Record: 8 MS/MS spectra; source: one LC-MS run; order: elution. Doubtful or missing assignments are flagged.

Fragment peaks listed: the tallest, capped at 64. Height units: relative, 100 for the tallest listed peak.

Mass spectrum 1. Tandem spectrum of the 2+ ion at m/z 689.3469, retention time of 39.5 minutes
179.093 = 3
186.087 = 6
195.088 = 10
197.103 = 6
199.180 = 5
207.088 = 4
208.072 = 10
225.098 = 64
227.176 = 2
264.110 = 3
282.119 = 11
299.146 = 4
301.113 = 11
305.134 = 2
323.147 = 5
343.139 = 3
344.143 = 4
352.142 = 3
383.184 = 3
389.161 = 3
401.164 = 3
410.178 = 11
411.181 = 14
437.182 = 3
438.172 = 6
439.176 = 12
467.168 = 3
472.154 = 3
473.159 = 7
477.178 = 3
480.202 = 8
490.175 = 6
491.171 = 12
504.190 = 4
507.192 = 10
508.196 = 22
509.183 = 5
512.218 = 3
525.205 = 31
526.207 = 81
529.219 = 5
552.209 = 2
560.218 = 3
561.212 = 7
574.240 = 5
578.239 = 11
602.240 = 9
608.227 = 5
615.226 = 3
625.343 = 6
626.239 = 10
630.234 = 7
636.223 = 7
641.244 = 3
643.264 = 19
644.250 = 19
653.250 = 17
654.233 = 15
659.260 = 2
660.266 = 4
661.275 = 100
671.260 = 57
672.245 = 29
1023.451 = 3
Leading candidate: IIQHTSFQEM[Oxidation]K [about even]
What each peak is:
179.093 = 3 <unassigned>
186.087 = 6 <unassigned>
195.088 = 10 <unassigned>
197.103 = 6 <unassigned>
199.180 = 5 <a(2)>
207.088 = 4 <unassigned>
208.072 = 10 <unassigned>
225.098 = 64 <unassigned>
227.176 = 2 <b(2)>
264.110 = 3 <unassigned>
282.119 = 11 <unassigned>
299.146 = 4 <unassigned>
301.113 = 11 <unassigned>
305.134 = 2 <unassigned>
323.147 = 5 <unassigned>
343.139 = 3 <unassigned>
344.143 = 4 <unassigned>
352.142 = 3 <unassigned>
383.184 = 3 <unassigned>
389.161 = 3 <unassigned>
401.164 = 3 <unassigned>
410.178 = 11 <unassigned>
411.181 = 14 <unassigned>
437.182 = 3 <unassigned>
438.172 = 6 <unassigned>
439.176 = 12 <unassigned>
467.168 = 3 <unassigned>
472.154 = 3 <unassigned>
473.159 = 7 <unassigned>
477.178 = 3 <unassigned>
480.202 = 8 <unassigned>
490.175 = 6 <unassigned>
491.171 = 12 <unassigned>
504.190 = 4 <unassigned>
507.192 = 10 <unassigned>
508.196 = 22 <unassigned>
509.183 = 5 <unassigned>
512.218 = 3 <unassigned>
525.205 = 31 <unassigned>
526.207 = 81 <unassigned>
529.219 = 5 <unassigned>
552.209 = 2 <unassigned>
560.218 = 3 <unassigned>
561.212 = 7 <unassigned>
574.240 = 5 <unassigned>
578.239 = 11 <unassigned>
602.240 = 9 <unassigned>
608.227 = 5 <unassigned>
615.226 = 3 <unassigned>
625.343 = 6 <unassigned>
626.239 = 10 <unassigned>
630.234 = 7 <unassigned>
636.223 = 7 <unassigned>
641.244 = 3 <unassigned>
643.264 = 19 <unassigned>
644.250 = 19 <unassigned>
653.250 = 17 <unassigned>
654.233 = 15 <unassigned>
659.260 = 2 <unassigned>
660.266 = 4 <unassigned>
661.275 = 100 <unassigned>
671.260 = 57 <unassigned>
672.245 = 29 <unassigned>
1023.451 = 3 <y(8)>

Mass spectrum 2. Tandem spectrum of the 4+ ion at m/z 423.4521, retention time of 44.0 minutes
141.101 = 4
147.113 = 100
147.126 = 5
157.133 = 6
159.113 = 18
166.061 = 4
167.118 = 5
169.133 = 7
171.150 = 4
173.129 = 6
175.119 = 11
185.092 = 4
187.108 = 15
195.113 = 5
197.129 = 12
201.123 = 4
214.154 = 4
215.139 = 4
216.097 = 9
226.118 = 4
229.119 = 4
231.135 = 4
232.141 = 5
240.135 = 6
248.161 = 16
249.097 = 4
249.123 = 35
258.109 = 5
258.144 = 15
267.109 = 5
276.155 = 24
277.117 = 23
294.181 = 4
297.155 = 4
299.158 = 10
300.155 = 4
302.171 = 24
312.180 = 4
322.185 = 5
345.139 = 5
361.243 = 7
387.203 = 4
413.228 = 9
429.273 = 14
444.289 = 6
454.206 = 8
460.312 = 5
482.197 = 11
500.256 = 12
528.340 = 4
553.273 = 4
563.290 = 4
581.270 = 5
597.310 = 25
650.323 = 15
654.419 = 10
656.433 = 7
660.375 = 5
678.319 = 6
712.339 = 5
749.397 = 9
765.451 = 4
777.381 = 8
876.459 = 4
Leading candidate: MKEYGEQIDPSTHR [highly likely]
Calculated monoisotopic mass: 1689.7781 Da; Cleavages seen: 6 of 13; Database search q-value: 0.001; Protein's organism: Rattus norvegicus
What each peak is:
141.101 = 4 <unassigned>
147.113 = 100 <unassigned>
147.126 = 5 <unassigned>
157.133 = 6 <unassigned>
159.113 = 18 <unassigned>
166.061 = 4 <unassigned>
167.118 = 5 <unassigned>
169.133 = 7 <unassigned>
171.150 = 4 <unassigned>
173.129 = 6 <unassigned>
175.119 = 11 <y(1)>
185.092 = 4 <unassigned>
187.108 = 15 <unassigned>
195.113 = 5 <unassigned>
197.129 = 12 <unassigned>
201.123 = 4 <unassigned>
214.154 = 4 <unassigned>
215.139 = 4 <unassigned>
216.097 = 9 <unassigned>
226.118 = 4 <unassigned>
229.119 = 4 <unassigned>
231.135 = 4 <unassigned>
232.141 = 5 <unassigned>
240.135 = 6 <unassigned>
248.161 = 16 <unassigned>
249.097 = 4 <unassigned>
249.123 = 35 <unassigned>
258.109 = 5 <unassigned>
258.144 = 15 <unassigned>
267.109 = 5 <unassigned>
276.155 = 24 <unassigned>
277.117 = 23 <unassigned>
294.181 = 4 <unassigned>
297.155 = 4 <unassigned>
299.158 = 10 <y(5) 2+>
300.155 = 4 <unassigned>
302.171 = 24 <unassigned>
312.180 = 4 <y(2)>
322.185 = 5 <unassigned>
345.139 = 5 <unassigned>
361.243 = 7 <unassigned>
387.203 = 4 <unassigned>
413.228 = 9 <y(3)>
429.273 = 14 <unassigned>
444.289 = 6 <unassigned>
454.206 = 8 <unassigned>
460.312 = 5 <unassigned>
482.197 = 11 <unassigned>
500.256 = 12 <y(4)>
528.340 = 4 <unassigned>
553.273 = 4 <unassigned>
563.290 = 4 <unassigned>
581.270 = 5 <unassigned>
597.310 = 25 <y(5)>
650.323 = 15 <unassigned>
654.419 = 10 <unassigned>
656.433 = 7 <unassigned>
660.375 = 5 <unassigned>
678.319 = 6 <unassigned>
712.339 = 5 <y(6)>
749.397 = 9 <unassigned>
765.451 = 4 <unassigned>
777.381 = 8 <unassigned>
876.459 = 4 <unassigned>

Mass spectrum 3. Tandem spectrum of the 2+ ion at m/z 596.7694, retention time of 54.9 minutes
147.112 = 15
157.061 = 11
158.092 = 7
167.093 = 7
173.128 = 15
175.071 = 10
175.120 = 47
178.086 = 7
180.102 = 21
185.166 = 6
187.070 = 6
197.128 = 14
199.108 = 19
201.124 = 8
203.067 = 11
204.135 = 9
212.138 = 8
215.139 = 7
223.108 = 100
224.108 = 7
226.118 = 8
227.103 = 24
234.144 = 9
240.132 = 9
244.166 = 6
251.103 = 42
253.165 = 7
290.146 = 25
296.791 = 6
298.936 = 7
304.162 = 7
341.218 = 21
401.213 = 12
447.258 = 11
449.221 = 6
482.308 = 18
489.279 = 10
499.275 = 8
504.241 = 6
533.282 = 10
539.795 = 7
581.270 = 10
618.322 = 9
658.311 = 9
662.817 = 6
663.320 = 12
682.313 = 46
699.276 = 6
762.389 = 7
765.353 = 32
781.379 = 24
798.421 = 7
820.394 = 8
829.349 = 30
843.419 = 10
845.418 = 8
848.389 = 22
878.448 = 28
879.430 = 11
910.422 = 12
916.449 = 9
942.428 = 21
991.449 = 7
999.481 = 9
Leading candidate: SYLM[Oxidation]TNYER [almost certain]
Calculated monoisotopic mass: 1191.5230 Da; Cleavages seen: 6 of 8; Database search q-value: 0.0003; Protein's organism: Rattus norvegicus
What each peak is:
147.112 = 15 <unassigned>
157.061 = 11 <unassigned>
158.092 = 7 <y(1)-NH3>
167.093 = 7 <unassigned>
173.128 = 15 <unassigned>
175.071 = 10 <unassigned>
175.120 = 47 <y(1)>
178.086 = 7 <unassigned>
180.102 = 21 <unassigned>
185.166 = 6 <unassigned>
187.070 = 6 <unassigned>
197.128 = 14 <unassigned>
199.108 = 19 <unassigned>
201.124 = 8 <unassigned>
203.067 = 11 <unassigned>
204.135 = 9 <unassigned>
212.138 = 8 <unassigned>
215.139 = 7 <unassigned>
223.108 = 100 <a(2)>
224.108 = 7 <unassigned>
226.118 = 8 <unassigned>
227.103 = 24 <unassigned>
234.144 = 9 <unassigned>
240.132 = 9 <unassigned>
244.166 = 6 <unassigned>
251.103 = 42 <b(2)>
253.165 = 7 <unassigned>
290.146 = 25 <unassigned>
296.791 = 6 <unassigned>
298.936 = 7 <unassigned>
304.162 = 7 <y(2)>
341.218 = 21 <unassigned>
401.213 = 12 <unassigned>
447.258 = 11 <unassigned>
449.221 = 6 <y(3)-H2O>
482.308 = 18 <unassigned>
489.279 = 10 <unassigned>
499.275 = 8 <unassigned>
504.241 = 6 <unassigned>
533.282 = 10 <unassigned>
539.795 = 7 <unassigned>
581.270 = 10 <y(4)>
618.322 = 9 <unassigned>
658.311 = 9 <unassigned>
662.817 = 6 <unassigned>
663.320 = 12 <unassigned>
682.313 = 46 <y(5)>
699.276 = 6 <unassigned>
762.389 = 7 <unassigned>
765.353 = 32 <y(6)-CH4SO>
781.379 = 24 <unassigned>
798.421 = 7 <unassigned>
820.394 = 8 <unassigned>
829.349 = 30 <y(6)>
843.419 = 10 <unassigned>
845.418 = 8 <unassigned>
848.389 = 22 <unassigned>
878.448 = 28 <unassigned>
879.430 = 11 <unassigned>
910.422 = 12 <unassigned>
916.449 = 9 <unassigned>
942.428 = 21 <y(7)>
991.449 = 7 <unassigned>
999.481 = 9 <unassigned>

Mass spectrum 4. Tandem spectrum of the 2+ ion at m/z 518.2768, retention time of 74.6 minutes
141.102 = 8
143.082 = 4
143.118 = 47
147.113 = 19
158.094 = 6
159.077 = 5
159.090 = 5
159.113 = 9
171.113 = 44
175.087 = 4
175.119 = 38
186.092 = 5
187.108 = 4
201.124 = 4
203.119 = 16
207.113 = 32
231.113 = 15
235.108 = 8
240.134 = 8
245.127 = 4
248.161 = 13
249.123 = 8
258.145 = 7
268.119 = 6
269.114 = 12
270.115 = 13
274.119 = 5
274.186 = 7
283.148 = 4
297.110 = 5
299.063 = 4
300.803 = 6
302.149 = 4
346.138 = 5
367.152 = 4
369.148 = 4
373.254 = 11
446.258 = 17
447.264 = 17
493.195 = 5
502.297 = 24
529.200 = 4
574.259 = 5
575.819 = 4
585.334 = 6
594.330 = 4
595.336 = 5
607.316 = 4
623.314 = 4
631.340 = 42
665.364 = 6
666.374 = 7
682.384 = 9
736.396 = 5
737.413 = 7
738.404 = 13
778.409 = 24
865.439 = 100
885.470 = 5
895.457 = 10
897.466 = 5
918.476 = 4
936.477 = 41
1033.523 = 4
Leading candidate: VASFEEVVR [almost certain]
Calculated monoisotopic mass: 1034.5397 Da; Cleavages seen: 8 of 8; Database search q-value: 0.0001; Protein's organism: Rattus norvegicus
What each peak is:
141.102 = 8 <unassigned>
143.082 = 4 <unassigned>
143.118 = 47 <a(2)>
147.113 = 19 <unassigned>
158.094 = 6 <y(1)-NH3>
159.077 = 5 <internal AS>
159.090 = 5 <unassigned>
159.113 = 9 <unassigned>
171.113 = 44 <b(2)>
175.087 = 4 <unassigned>
175.119 = 38 <y(1)>
186.092 = 5 <unassigned>
187.108 = 4 <unassigned>
201.124 = 4 <unassigned>
203.119 = 16 <unassigned>
207.113 = 32 <internal SF-CO>
231.113 = 15 <unassigned>
235.108 = 8 <internal SF>
240.134 = 8 <b(3)-H2O>
245.127 = 4 <unassigned>
248.161 = 13 <unassigned>
249.123 = 8 <unassigned>
258.145 = 7 <b(3)>
268.119 = 6 <unassigned>
269.114 = 12 <unassigned>
270.115 = 13 <unassigned>
274.119 = 5 <unassigned>
274.186 = 7 <y(2)>
283.148 = 4 <unassigned>
297.110 = 5 <unassigned>
299.063 = 4 <unassigned>
300.803 = 6 <unassigned>
302.149 = 4 <unassigned>
346.138 = 5 <unassigned>
367.152 = 4 <unassigned>
369.148 = 4 <unassigned>
373.254 = 11 <y(3)>
446.258 = 17 <unassigned>
447.264 = 17 <unassigned>
493.195 = 5 <internal SFEE>
502.297 = 24 <y(4)>
529.200 = 4 <unassigned>
574.259 = 5 <unassigned>
575.819 = 4 <unassigned>
585.334 = 6 <unassigned>
594.330 = 4 <unassigned>
595.336 = 5 <unassigned>
607.316 = 4 <unassigned>
623.314 = 4 <unassigned>
631.340 = 42 <y(5)>
665.364 = 6 <unassigned>
666.374 = 7 <unassigned>
682.384 = 9 <unassigned>
736.396 = 5 <unassigned>
737.413 = 7 <unassigned>
738.404 = 13 <unassigned>
778.409 = 24 <y(6)>
865.439 = 100 <y(7)>
885.470 = 5 <unassigned>
895.457 = 10 <unassigned>
897.466 = 5 <unassigned>
918.476 = 4 <unassigned>
936.477 = 41 <y(8)>
1033.523 = 4 <unassigned>

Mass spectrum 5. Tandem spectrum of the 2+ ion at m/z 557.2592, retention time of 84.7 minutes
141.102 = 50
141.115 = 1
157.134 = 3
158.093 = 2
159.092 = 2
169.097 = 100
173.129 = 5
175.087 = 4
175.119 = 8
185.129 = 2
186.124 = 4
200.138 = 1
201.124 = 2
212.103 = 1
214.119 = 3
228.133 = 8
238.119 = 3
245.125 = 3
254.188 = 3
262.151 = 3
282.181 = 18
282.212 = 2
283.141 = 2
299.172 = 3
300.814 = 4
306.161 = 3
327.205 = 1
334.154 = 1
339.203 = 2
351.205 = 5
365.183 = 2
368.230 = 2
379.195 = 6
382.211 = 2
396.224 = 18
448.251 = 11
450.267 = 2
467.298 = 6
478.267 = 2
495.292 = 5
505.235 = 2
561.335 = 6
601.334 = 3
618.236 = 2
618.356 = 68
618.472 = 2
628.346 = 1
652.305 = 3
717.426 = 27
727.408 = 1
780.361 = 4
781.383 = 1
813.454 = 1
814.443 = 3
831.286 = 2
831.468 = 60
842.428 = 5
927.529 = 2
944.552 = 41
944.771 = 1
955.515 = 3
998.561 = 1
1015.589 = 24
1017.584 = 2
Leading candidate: FWQFGGSER [highly likely]
Calculated monoisotopic mass: 1112.5039 Da; Cleavages seen: 4 of 8; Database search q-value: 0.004; Protein's organism: Rattus norvegicus
What each peak is:
141.102 = 50 <unassigned>
141.115 = 1 <unassigned>
157.134 = 3 <unassigned>
158.093 = 2 <y(1)-NH3>
159.092 = 2 <imm W>
169.097 = 100 <unassigned>
173.129 = 5 <unassigned>
175.087 = 4 <unassigned>
175.119 = 8 <y(1)>
185.129 = 2 <unassigned>
186.124 = 4 <unassigned>
200.138 = 1 <unassigned>
201.124 = 2 <unassigned>
212.103 = 1 <unassigned>
214.119 = 3 <unassigned>
228.133 = 8 <unassigned>
238.119 = 3 <unassigned>
245.125 = 3 <unassigned>
254.188 = 3 <unassigned>
262.151 = 3 <unassigned>
282.181 = 18 <unassigned>
282.212 = 2 <unassigned>
283.141 = 2 <unassigned>
299.172 = 3 <unassigned>
300.814 = 4 <unassigned>
306.161 = 3 <a(2)>
327.205 = 1 <unassigned>
334.154 = 1 <b(2)>
339.203 = 2 <unassigned>
351.205 = 5 <unassigned>
365.183 = 2 <unassigned>
368.230 = 2 <unassigned>
379.195 = 6 <unassigned>
382.211 = 2 <unassigned>
396.224 = 18 <unassigned>
448.251 = 11 <unassigned>
450.267 = 2 <unassigned>
467.298 = 6 <unassigned>
478.267 = 2 <unassigned>
495.292 = 5 <unassigned>
505.235 = 2 <y(5)>
561.335 = 6 <unassigned>
601.334 = 3 <unassigned>
618.236 = 2 <unassigned>
618.356 = 68 <unassigned>
618.472 = 2 <unassigned>
628.346 = 1 <unassigned>
652.305 = 3 <y(6)>
717.426 = 27 <unassigned>
727.408 = 1 <unassigned>
780.361 = 4 <y(7)>
781.383 = 1 <unassigned>
813.454 = 1 <unassigned>
814.443 = 3 <unassigned>
831.286 = 2 <unassigned>
831.468 = 60 <unassigned>
842.428 = 5 <unassigned>
927.529 = 2 <unassigned>
944.552 = 41 <unassigned>
944.771 = 1 <unassigned>
955.515 = 3 <unassigned>
998.561 = 1 <unassigned>
1015.589 = 24 <unassigned>
1017.584 = 2 <unassigned>

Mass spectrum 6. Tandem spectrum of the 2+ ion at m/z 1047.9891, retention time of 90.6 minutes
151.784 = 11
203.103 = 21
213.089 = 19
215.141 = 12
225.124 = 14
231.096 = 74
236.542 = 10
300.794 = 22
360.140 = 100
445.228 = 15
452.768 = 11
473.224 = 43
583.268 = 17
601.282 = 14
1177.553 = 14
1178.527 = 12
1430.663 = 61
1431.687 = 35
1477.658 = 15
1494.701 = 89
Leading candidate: TEELQPGYSVSNYM[Oxidation]YVAK [highly likely]
Calculated monoisotopic mass: 2093.9616 Da; Cleavages seen: 5 of 17; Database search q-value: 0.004
What each peak is:
151.784 = 11 <unassigned>
203.103 = 21 <a(2)>
213.089 = 19 <b(2)-H2O>
215.141 = 12 <unassigned>
225.124 = 14 <unassigned>
231.096 = 74 <b(2)>
236.542 = 10 <unassigned>
300.794 = 22 <unassigned>
360.140 = 100 <b(3)>
445.228 = 15 <a(4)>
452.768 = 11 <unassigned>
473.224 = 43 <b(4)>
583.268 = 17 <b(5)-H2O>
601.282 = 14 <b(5)>
1177.553 = 14 <y(10)>
1178.527 = 12 <unassigned>
1430.663 = 61 <unassigned>
1431.687 = 35 <unassigned>
1477.658 = 15 <y(13)-NH3>
1494.701 = 89 <y(13)>

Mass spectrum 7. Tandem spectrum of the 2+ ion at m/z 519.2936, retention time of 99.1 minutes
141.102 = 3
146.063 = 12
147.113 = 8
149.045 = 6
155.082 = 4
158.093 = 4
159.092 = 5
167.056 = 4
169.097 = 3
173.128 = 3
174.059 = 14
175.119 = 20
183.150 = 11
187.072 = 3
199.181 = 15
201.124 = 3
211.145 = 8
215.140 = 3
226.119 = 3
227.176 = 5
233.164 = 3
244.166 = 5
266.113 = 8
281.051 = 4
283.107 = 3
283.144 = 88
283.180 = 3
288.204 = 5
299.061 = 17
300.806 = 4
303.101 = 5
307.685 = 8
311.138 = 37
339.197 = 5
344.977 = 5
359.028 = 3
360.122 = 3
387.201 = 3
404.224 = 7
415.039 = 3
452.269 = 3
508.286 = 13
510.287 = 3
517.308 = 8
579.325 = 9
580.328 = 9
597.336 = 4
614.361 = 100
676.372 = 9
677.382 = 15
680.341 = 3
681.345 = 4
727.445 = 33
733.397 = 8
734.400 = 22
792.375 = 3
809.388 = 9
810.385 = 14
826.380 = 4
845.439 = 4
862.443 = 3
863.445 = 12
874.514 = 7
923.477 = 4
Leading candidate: YFLPIQTR [almost certain]
Calculated monoisotopic mass: 1036.5706 Da; Cleavages seen: 6 of 7; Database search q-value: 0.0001; Protein's organism: Rattus norvegicus
What each peak is:
141.102 = 3 <unassigned>
146.063 = 12 <unassigned>
147.113 = 8 <unassigned>
149.045 = 6 <unassigned>
155.082 = 4 <unassigned>
158.093 = 4 <y(1)-NH3>
159.092 = 5 <unassigned>
167.056 = 4 <unassigned>
169.097 = 3 <unassigned>
173.128 = 3 <unassigned>
174.059 = 14 <unassigned>
175.119 = 20 <y(1)>
183.150 = 11 <internal LP-CO>
187.072 = 3 <unassigned>
199.181 = 15 <unassigned>
201.124 = 3 <unassigned>
211.145 = 8 <internal LP>
215.140 = 3 <unassigned>
226.119 = 3 <unassigned>
227.176 = 5 <unassigned>
233.164 = 3 <unassigned>
244.166 = 5 <unassigned>
266.113 = 8 <unassigned>
281.051 = 4 <unassigned>
283.107 = 3 <unassigned>
283.144 = 88 <a(2)>
283.180 = 3 <unassigned>
288.204 = 5 <unassigned>
299.061 = 17 <unassigned>
300.806 = 4 <unassigned>
303.101 = 5 <unassigned>
307.685 = 8 <y(5) 2+>
311.138 = 37 <b(2)>
339.197 = 5 <unassigned>
344.977 = 5 <unassigned>
359.028 = 3 <unassigned>
360.122 = 3 <unassigned>
387.201 = 3 <y(3)-NH3>
404.224 = 7 <y(3)>
415.039 = 3 <unassigned>
452.269 = 3 <unassigned>
508.286 = 13 <unassigned>
510.287 = 3 <prec-H2O 2+>
517.308 = 8 <y(4)>
579.325 = 9 <unassigned>
580.328 = 9 <unassigned>
597.336 = 4 <y(5)-NH3>
614.361 = 100 <y(5)>
676.372 = 9 <unassigned>
677.382 = 15 <unassigned>
680.341 = 3 <unassigned>
681.345 = 4 <unassigned>
727.445 = 33 <y(6)>
733.397 = 8 <unassigned>
734.400 = 22 <unassigned>
792.375 = 3 <unassigned>
809.388 = 9 <unassigned>
810.385 = 14 <unassigned>
826.380 = 4 <unassigned>
845.439 = 4 <unassigned>
862.443 = 3 <unassigned>
863.445 = 12 <unassigned>
874.514 = 7 <y(7)>
923.477 = 4 <unassigned>

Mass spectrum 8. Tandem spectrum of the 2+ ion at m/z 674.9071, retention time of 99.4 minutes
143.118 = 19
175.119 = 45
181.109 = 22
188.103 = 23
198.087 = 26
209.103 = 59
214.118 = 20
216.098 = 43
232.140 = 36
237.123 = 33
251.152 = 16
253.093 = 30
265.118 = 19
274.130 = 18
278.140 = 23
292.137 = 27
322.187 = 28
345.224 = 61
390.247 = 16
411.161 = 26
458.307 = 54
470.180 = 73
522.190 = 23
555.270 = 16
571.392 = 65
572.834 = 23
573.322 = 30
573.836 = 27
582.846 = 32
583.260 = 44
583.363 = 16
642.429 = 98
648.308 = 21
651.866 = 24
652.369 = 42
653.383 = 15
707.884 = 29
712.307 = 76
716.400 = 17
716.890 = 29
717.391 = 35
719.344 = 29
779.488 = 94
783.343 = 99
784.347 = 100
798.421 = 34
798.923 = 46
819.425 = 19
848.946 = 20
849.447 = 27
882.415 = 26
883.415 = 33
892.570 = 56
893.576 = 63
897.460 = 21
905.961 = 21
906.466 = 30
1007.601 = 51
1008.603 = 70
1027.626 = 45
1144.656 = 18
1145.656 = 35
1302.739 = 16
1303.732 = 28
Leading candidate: ALHGQLLTNILR [highly likely]
Calculated monoisotopic mass: 1347.7987 Da; Cleavages seen: 3 of 11; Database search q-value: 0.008
What each peak is:
143.118 = 19 <unassigned>
175.119 = 45 <y(1)>
181.109 = 22 <unassigned>
188.103 = 23 <unassigned>
198.087 = 26 <unassigned>
209.103 = 59 <unassigned>
214.118 = 20 <unassigned>
216.098 = 43 <unassigned>
232.140 = 36 <unassigned>
237.123 = 33 <unassigned>
251.152 = 16 <unassigned>
253.093 = 30 <unassigned>
265.118 = 19 <unassigned>
274.130 = 18 <unassigned>
278.140 = 23 <unassigned>
292.137 = 27 <unassigned>
322.187 = 28 <b(3)>
345.224 = 61 <unassigned>
390.247 = 16 <unassigned>
411.161 = 26 <unassigned>
458.307 = 54 <unassigned>
470.180 = 73 <unassigned>
522.190 = 23 <unassigned>
555.270 = 16 <unassigned>
571.392 = 65 <unassigned>
572.834 = 23 <unassigned>
573.322 = 30 <unassigned>
573.836 = 27 <y(10)-H2O 2+>
582.846 = 32 <y(10) 2+>
583.260 = 44 <unassigned>
583.363 = 16 <unassigned>
642.429 = 98 <unassigned>
648.308 = 21 <unassigned>
651.866 = 24 <unassigned>
652.369 = 42 <unassigned>
653.383 = 15 <unassigned>
707.884 = 29 <unassigned>
712.307 = 76 <unassigned>
716.400 = 17 <b(7)-NH3>
716.890 = 29 <unassigned>
717.391 = 35 <unassigned>
719.344 = 29 <unassigned>
779.488 = 94 <unassigned>
783.343 = 99 <unassigned>
784.347 = 100 <unassigned>
798.421 = 34 <unassigned>
798.923 = 46 <unassigned>
819.425 = 19 <unassigned>
848.946 = 20 <unassigned>
849.447 = 27 <unassigned>
882.415 = 26 <unassigned>
883.415 = 33 <unassigned>
892.570 = 56 <unassigned>
893.576 = 63 <unassigned>
897.460 = 21 <unassigned>
905.961 = 21 <unassigned>
906.466 = 30 <unassigned>
1007.601 = 51 <unassigned>
1008.603 = 70 <unassigned>
1027.626 = 45 <y(9)>
1144.656 = 18 <unassigned>
1145.656 = 35 <unassigned>
1302.739 = 16 <unassigned>
1303.732 = 28 <unassigned>
Further peaks fit a co-eluting peptide: HAM[Oxidation]NLEAVNTYEGTHDIHALILGR (4+), giving 209.103 b(2), 232.140 y(2), 345.224 y(3), 458.307 y(4), 470.180 b(4), 571.392 y(5), 642.429 y(6), 712.307 b(6), 779.488 y(7), 783.343 b(7), 882.415 b(8), 892.570 y(8), 1007.601 y(9), 1144.656 y(10)

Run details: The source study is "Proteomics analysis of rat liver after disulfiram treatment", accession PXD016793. Derived from Rattus norvegicus. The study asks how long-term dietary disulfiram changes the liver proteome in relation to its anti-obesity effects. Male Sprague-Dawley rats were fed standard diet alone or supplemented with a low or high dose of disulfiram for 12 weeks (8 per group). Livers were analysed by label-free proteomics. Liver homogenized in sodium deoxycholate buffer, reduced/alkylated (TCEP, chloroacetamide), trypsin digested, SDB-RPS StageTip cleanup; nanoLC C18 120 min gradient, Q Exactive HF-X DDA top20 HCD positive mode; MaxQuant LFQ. Experimental condition: strain: Sprague-Dawley; material: liver; treatment: disulfiram; dose: 100 mg/kg body weight; medium: standard diet; time: 12 weeks. Proteins were subjected to digestion with trypsin. Dissociation method: HCD.